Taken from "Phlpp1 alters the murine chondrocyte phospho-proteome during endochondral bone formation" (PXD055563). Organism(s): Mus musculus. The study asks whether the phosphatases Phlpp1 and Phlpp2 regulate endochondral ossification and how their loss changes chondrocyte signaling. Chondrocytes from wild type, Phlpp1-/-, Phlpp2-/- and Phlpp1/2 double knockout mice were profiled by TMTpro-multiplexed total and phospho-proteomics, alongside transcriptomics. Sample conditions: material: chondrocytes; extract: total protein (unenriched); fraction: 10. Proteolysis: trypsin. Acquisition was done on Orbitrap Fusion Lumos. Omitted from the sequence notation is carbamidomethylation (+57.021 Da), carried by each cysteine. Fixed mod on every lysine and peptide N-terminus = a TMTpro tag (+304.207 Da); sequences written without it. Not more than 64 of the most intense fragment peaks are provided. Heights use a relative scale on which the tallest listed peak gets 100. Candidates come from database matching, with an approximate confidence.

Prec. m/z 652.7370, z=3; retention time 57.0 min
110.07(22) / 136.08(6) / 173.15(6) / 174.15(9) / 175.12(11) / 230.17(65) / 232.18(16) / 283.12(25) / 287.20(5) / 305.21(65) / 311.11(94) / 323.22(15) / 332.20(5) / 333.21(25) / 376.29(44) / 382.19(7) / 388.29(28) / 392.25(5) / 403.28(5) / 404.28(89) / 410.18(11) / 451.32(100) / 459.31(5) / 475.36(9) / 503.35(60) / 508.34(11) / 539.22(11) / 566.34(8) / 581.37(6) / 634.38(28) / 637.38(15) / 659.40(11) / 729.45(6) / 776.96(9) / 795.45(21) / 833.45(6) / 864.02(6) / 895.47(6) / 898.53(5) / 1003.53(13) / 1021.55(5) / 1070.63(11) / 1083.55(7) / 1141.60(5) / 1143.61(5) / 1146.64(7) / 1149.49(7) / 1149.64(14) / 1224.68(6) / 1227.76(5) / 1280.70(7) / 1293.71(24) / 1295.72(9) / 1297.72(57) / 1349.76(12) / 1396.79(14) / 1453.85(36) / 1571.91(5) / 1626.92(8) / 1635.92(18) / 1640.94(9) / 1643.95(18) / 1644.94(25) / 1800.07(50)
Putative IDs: {"VVPEKGTADK": "secure"}
Molecular formula: C69[13C]21H153N15[15N]6O25 | Matched intensity: 38% | Bonds covered: 7 of 9 | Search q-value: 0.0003 | Protein match: Large ribosomal subunit protein uL4 (Rpl4, Q9D8E6)
Peak assignments: 305.21: intact tag, 376.29: a(1), 404.28: b(1), 451.32: y(1), 475.36: a(2), 503.35: b(2), 566.34: y(2), 637.38: y(3), 659.40: internal PEK, 729.45: b(4), 776.96: y(9)++, 795.45: y(5), 1227.76: y(6), 1453.85: y(8)